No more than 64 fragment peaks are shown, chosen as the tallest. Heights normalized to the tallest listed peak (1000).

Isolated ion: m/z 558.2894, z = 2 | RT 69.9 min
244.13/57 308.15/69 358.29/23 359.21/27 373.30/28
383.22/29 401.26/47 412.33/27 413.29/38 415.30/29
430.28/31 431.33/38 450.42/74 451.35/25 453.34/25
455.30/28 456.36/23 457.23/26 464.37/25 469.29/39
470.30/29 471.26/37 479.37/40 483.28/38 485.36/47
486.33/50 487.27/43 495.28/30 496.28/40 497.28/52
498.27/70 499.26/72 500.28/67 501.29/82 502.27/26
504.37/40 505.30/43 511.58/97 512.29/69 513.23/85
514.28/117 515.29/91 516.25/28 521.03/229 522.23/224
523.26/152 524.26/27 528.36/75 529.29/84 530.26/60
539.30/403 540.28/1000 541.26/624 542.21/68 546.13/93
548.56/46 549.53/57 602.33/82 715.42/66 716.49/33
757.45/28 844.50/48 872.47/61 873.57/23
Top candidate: TGLELSRDPAG
Certainty: firm, 99%
Modified residues: none
Molecular formula: C46H78N14O18
Monoisotopic mass: 1114.5619 Da
Mass error: +2.1 ppm
Matched intensity: 19%
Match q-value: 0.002
Source protein: Phospholipid transfer protein (PLTP, P55058)
Organism: Homo sapiens
Neutral mass: 1114.564 Da
Order not shown by the fragments: T1-E4, P9-A10
Interpreted peaks: 359.21 is y4, 373.30 is a4, 383.22 is b4-H2O, 401.26 is b4, 486.33 is a5, 496.28 is b5-H2O, 498.27 is y5-NH3, 514.28 is b5, 515.29 is y5, 516.25 is y5 M+1, 521.03 is b10 2+, 602.33 is y6, 715.42 is y7, 716.49 is y7 M+1, 757.45 is b7, 872.47 is b8, 873.57 is b8 M+1

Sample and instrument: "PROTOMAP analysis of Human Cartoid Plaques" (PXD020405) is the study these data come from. The sample derives from Homo sapiens. Recorded for this sample: material: carotid atherosclerotic plaque tissue; clinical group: carotid atherosclerosis; method: SDS-PAGE in-gel tryptic digest, label-free LC-MS/MS; fraction: gel band 20. Enzyme: trypsin. Ions fragmented via CID. MS2 resolution: low (0.5 m/z tolerance).